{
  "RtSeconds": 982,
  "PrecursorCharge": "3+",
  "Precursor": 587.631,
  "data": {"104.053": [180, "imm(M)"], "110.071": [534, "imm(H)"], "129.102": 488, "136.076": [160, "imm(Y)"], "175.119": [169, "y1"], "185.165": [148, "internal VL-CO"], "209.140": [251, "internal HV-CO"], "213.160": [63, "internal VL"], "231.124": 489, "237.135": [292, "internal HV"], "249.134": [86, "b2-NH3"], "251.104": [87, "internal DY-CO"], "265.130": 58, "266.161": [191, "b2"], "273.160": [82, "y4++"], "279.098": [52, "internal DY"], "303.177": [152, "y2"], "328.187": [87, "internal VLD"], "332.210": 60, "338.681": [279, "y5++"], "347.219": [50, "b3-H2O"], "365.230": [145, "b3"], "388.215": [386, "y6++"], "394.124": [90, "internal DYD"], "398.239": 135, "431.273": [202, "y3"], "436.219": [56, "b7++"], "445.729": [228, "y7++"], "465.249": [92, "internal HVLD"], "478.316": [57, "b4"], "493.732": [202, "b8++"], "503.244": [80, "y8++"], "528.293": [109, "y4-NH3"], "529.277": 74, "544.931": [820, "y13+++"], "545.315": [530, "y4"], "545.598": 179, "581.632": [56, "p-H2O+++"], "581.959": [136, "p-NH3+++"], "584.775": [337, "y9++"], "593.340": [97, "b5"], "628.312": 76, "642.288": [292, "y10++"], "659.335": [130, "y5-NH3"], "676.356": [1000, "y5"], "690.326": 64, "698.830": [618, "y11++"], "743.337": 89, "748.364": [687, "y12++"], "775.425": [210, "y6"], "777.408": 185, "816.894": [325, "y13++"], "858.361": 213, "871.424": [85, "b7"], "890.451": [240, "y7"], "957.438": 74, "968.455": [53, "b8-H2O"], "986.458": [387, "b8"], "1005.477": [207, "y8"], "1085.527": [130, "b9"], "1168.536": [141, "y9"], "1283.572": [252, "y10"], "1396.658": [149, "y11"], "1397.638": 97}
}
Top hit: KHVLDYDDVMNKQR 99%
Modifications: none
Molecular formula: C75H121N23O24S
Monoisotopic mass: 1759.8676 Da
Explained intensity: 83%
Source protein: Protein translocase subunit SecA (secA, B2UPV6)

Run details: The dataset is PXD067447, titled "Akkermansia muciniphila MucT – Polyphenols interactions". The analysed material came from Akkermansia muciniphila ATCC BAA-835. Cell pellets lysed by sonication in Tris buffer, proteins reduced, alkylated and trypsin digested; peptides analysed by nanoLC-MS/MS on an nLC1000 with an Orbitrap Exploris 480. The sample: strain: MucT (ATCC BAA-835); material: cells; medium: basal medium; treatment: vehicle control; time: 12 h. enzyme=trypsin. MS2 spectra: HCD, acquired on Orbitrap Exploris 480.